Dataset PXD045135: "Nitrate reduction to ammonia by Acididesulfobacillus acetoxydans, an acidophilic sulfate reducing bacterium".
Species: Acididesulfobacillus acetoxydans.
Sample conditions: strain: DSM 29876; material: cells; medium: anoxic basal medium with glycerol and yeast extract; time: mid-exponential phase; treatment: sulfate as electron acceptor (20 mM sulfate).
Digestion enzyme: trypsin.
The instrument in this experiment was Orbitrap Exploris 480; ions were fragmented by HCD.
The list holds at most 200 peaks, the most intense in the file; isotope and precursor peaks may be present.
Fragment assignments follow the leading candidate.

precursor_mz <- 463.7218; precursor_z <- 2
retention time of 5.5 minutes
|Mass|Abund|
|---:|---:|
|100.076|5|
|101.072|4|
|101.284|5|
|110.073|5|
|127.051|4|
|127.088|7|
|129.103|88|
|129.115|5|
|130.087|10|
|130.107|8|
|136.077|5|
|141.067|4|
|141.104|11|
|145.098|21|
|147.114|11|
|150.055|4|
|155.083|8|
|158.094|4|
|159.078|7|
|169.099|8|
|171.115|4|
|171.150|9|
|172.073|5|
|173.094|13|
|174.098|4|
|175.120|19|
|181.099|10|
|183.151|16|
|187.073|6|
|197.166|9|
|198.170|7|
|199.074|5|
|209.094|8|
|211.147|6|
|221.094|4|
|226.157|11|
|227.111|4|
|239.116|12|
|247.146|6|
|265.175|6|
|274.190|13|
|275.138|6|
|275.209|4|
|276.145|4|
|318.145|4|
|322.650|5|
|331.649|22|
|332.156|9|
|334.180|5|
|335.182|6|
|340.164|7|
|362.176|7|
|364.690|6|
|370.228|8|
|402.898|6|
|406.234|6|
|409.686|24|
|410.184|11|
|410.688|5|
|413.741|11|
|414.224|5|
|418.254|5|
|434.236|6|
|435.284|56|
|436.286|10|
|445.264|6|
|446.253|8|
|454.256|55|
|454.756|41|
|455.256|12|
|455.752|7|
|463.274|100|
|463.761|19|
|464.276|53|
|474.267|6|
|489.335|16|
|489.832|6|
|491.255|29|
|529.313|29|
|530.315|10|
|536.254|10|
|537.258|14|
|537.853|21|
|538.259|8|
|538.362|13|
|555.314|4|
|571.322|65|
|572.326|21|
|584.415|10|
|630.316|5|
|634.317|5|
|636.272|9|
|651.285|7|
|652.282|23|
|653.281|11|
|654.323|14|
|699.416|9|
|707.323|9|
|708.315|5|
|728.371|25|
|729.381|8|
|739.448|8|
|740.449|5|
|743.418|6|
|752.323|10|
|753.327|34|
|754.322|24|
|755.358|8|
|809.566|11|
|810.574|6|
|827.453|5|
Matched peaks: 175.120 y(1), 434.236 y(4), 491.255 y(5), 654.323 y(6), 755.358 y(7), 172.073 b(2), 752.323 b(8), 158.094 y(1)-NH3, 129.115 imm R, 136.077 imm Y
Proposed sequence: GNTYGATSR (probable)
Modified residues: none; Elemental formula: C37H59N13O15; Calculated mass: 925.4254 Da; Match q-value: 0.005; Source protein: Uncharacterized protein (DEACI_2042, A0A8S0XC96); Residues: 2-10; Organism: Acididesulfobacillus acetoxydans; Observed mass: 925.429 Da; Order not shown by the fragments: G1-N2, A6-S8